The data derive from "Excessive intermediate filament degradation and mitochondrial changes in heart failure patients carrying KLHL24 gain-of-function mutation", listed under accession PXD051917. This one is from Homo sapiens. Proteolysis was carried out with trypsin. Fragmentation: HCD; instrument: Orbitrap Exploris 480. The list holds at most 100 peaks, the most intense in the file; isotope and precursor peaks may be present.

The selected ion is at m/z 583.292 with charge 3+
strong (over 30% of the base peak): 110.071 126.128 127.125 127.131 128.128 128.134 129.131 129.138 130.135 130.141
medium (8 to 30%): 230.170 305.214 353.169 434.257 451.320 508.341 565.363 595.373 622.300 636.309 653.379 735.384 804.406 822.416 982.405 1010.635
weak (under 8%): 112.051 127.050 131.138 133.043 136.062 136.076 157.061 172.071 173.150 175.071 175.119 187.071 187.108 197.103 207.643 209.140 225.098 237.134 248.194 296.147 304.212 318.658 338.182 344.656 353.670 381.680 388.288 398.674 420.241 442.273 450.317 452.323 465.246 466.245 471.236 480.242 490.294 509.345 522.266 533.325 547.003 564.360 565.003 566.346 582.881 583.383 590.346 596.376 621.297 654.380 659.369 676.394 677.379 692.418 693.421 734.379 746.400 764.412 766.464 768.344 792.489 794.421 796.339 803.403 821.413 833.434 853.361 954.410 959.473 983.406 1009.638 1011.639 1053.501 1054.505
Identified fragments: [(451.320, "y1"), (566.346, "y2"), (653.379, "y3"), (766.464, "y4"), (465.246, "b1"), (522.266, "b2"), (636.309, "b3"), (796.339, "b4"), (853.361, "b5"), (982.405, "b6"), (768.344, "a4"), (954.410, "a6"), (133.043, "imm C(cam)"), (305.214, "whole tag"), (126.128, "tag reporter"), (127.125, "tag reporter"), (127.131, "tag reporter"), (128.128, "tag reporter"), (128.134, "tag reporter"), (129.131, "tag reporter"), (129.138, "tag reporter"), (130.135, "tag reporter"), (130.141, "tag reporter"), (131.138, "tag reporter"), (452.323, "y1 13C"), (466.245, "b1 13C"), (654.380, "y3 13C"), (983.406, "b6 13C")]
Assignment: (+304.21)-C(+57.02)GNC(+57.02)GEISDK(+304.21)
Confidence: very strong
Modified residues: a TMTpro tag on the N-terminus, carbamidomethylation on C1, carbamidomethylation on C4 and a TMTpro tag on K10; Monoisotopic mass: 1746.8526 Da; Cleavages seen: 9 of 9; Measured neutral mass: 1746.854 Da; Residues the ladder does not order: none
Further peaks fit a co-eluting peptide: (+304.21)-EVGSSSSDVSGK(+304.21), charge 3, m/z 582.98; its peaks: y2 508.341, b2 533.325, b3 590.346, y3 595.373, b4 677.379, b5 764.412, b8 1053.501